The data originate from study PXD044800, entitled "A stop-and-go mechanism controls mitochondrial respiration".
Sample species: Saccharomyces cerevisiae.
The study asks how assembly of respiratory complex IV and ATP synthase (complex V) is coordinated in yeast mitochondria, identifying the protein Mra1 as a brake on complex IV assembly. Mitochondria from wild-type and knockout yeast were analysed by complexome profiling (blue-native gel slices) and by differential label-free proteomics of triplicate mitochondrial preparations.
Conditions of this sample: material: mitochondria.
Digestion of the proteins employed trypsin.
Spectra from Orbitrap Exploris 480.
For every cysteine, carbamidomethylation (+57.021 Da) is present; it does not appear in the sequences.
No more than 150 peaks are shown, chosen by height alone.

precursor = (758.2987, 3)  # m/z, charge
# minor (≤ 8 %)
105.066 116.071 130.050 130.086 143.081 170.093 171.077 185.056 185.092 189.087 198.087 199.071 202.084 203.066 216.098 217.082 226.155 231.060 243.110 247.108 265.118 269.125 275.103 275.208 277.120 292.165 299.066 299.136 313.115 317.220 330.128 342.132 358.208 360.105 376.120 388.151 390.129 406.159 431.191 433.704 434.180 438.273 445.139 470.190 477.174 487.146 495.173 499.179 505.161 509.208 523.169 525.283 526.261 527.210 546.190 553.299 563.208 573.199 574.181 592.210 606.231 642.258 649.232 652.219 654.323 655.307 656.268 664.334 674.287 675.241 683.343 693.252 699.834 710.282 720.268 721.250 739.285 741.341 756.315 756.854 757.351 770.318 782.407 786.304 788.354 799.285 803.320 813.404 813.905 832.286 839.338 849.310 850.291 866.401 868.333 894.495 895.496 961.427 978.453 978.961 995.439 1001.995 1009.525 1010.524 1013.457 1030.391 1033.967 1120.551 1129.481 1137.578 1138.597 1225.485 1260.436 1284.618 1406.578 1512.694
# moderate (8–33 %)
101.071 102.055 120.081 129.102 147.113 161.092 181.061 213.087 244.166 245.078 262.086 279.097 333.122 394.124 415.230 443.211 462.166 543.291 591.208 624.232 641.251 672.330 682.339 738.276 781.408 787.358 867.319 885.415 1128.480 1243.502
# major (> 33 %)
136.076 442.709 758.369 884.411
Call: NM[Oxidation]AEEFEYDDEPDEQGNPK - 0.99
Elemental formula: C94H133N23O41S
Theoretical neutral mass: 2271.8750 Da
Mass error: -0.3 ppm
Explained intensity: 70%
Cleavages seen: 17 of 18
Source protein: Cytochrome c1, heme protein, mitochondrial (CYT1, P07143)
Residues: 127-145
Neutral mass: 2271.874 Da
Ion assignments: Imm-Q at 101.071, Imm-E at 102.055, Imm-F at 120.081, y1-H2O at 129.102, y1-NH3 at 130.086, Imm-Y at 136.076, y1 at 147.113, internal PD-CO at 185.092, b2-CH4SO at 198.087, internal DD-CO at 203.066, internal PD at 213.087, internal DE-CO at 217.082, y2-H2O at 226.155, internal DD at 231.060, y2 at 244.166, internal DE at 245.078, b2 at 262.086, b3-CH4SO at 269.125, internal EF at 277.120, internal YD at 279.097, internal AEE at 330.128, b3 at 333.122, internal DEP at 342.132, y3 at 358.208, internal DDE at 360.105, internal EEF-H2O at 388.151, internal YDD at 394.124, internal EEF at 406.159, y4 at 415.230, y8-H2O++ at 433.704, y8++ at 442.709, y8++ M+1 at 443.211, b4-NH3 at 445.139, b4 at 462.166, internal PDEQ at 470.190, internal EYDD at 523.169, y5-NH3 at 526.261, b5-CH4SO at 527.210, y5 at 543.291, b5-H2O at 573.199, b5-NH3 at 574.181, b5 at 591.208, b5 M+1 at 592.210, internal PDEQGN at 641.251, internal PDEQGN M+1 at 642.258, y6-H2O at 654.323, y6-NH3 at 655.307, y6 at 672.330, a6 at 710.282, b6-H2O at 720.268, b6-NH3 at 721.250, b6 at 738.276, b6 M+1 at 739.285, y7 at 787.358, y7 M+1 at 788.354, b7-CH4SO at 803.320, b7-H2O at 849.310, b7-NH3 at 850.291, y8-H2O at 866.401, b7 at 867.319, y8 at 884.411, y8 M+1 at 885.415, y9-H2O at 995.439, y9 at 1013.457, b8 at 1030.391, y10 at 1128.480, y10 M+1 at 1129.481, y11 at 1243.502, b10 at 1260.436, y12 at 1406.578
Probably mixed in: TSQNSELNNM[Oxidation]QDLVEDYKK, 3+, precursor 758.02. Ions: b2 at 189.087, y2 at 275.208, b4 at 431.191, y3 at 438.273, y4 at 553.299, y5 at 682.339, y6 at 781.408, y7 at 894.495, y8 at 1009.525, y9 at 1137.578, y10 at 1284.618, y12 at 1512.694